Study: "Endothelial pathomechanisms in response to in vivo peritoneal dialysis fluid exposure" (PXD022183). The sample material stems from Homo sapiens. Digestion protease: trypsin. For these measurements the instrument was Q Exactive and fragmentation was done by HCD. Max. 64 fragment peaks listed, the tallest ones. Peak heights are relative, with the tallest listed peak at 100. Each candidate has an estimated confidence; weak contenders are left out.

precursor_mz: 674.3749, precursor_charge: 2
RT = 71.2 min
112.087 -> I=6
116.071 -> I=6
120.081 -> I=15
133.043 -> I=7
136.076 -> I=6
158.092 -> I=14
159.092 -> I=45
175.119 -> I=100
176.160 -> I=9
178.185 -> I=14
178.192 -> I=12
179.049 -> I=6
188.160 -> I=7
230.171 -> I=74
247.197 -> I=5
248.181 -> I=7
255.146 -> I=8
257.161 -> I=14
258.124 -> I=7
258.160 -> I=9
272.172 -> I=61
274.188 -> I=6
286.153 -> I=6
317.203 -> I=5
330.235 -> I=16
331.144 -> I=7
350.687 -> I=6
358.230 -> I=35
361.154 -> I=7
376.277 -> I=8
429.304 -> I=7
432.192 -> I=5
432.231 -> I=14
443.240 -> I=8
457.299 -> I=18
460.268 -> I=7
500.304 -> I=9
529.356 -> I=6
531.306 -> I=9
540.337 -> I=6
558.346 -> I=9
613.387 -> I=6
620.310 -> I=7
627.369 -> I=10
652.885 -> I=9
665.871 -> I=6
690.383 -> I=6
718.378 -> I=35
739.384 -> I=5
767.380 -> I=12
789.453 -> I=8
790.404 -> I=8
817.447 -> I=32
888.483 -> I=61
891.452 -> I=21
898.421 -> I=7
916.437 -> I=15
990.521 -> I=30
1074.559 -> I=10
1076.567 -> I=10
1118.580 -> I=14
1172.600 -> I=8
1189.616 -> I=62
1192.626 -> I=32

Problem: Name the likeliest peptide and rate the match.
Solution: {"(tmt)-QVTC(cam)VAWVR": "99%"}

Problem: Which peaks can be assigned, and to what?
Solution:
m/z 175.119: y1
m/z 274.188: y2
m/z 460.268: y3
m/z 531.306: y4
m/z 790.404: y6
m/z 891.452: y7
m/z 990.521: y8
m/z 358.230: b1
m/z 457.299: b2
m/z 558.346: b3
m/z 718.378: b4
m/z 817.447: b5
m/z 888.483: b6
m/z 1074.559: b7
m/z 158.092: y1-NH3
m/z 257.161: y2-NH3
m/z 443.240: y3-NH3
m/z 540.337: b3-H2O
m/z 330.235: a1
m/z 429.304: a2
m/z 690.383: a4
m/z 789.453: a5
m/z 258.124: internal AW
m/z 331.144: internal C(cam)VA
m/z 361.154: internal VTC(cam)
m/z 432.192: internal TC(cam)VA
m/z 112.087: imm. R-NH3
m/z 133.043: imm. C(cam)
m/z 159.092: imm. W
m/z 230.171: tag ion

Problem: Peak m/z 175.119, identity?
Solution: The signal at m/z 175.119 corresponds to y1, namely the last residue (R), charge 1+.

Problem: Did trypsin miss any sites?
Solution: None.

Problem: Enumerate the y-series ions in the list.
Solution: y1, y2, y3, y4, y6, y7 and y8.

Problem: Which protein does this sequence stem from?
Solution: Periodic tryptophan protein 1 homolog (PWP1, Q13610), residues 6 to 14.